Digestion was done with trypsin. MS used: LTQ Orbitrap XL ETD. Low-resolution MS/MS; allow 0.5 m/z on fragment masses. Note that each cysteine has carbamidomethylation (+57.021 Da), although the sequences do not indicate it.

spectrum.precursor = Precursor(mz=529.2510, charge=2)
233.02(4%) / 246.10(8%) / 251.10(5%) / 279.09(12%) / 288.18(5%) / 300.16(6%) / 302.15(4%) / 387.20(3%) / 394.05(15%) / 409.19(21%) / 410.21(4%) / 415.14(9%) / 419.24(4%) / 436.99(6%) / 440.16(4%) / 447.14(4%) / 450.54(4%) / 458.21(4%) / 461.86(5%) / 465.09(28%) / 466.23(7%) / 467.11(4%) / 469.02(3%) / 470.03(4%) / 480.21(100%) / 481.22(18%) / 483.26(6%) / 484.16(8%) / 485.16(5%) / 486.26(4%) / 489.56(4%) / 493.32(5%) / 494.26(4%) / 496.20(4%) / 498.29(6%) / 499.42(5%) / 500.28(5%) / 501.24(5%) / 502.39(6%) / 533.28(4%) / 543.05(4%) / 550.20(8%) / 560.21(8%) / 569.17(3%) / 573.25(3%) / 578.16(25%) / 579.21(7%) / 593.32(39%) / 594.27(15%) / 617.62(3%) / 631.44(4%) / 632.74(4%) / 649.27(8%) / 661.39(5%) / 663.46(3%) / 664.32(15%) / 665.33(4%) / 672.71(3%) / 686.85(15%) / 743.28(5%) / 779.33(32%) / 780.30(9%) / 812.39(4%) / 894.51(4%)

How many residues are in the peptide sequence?
It has 9 residues.

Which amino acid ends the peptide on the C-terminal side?
The residue is arginine (R).

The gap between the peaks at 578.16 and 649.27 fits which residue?
The spacing comes out at 71.11. That corresponds to alanine (A), residue mass 71.04.

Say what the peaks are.
ion	m/z
y2	246.10
y3	409.19
y4	480.21
y5	593.32
y6	664.32
y7	779.33
b2	279.09
b3	394.05
b4	465.09
b5	578.16
b6	649.27
b7	812.39
b4-H2O	447.14
b5-H2O	560.21
a2	251.10
a5	550.20
y3 M+1	410.21
b4 M+1	466.23
y4 M+1	481.22
b5 M+1	579.21
y5 M+1	594.27
y6 M+1	665.33
y7 M+1	780.30

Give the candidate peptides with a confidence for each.
YDDAIAYAR, 99%

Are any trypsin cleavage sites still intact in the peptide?
It has none.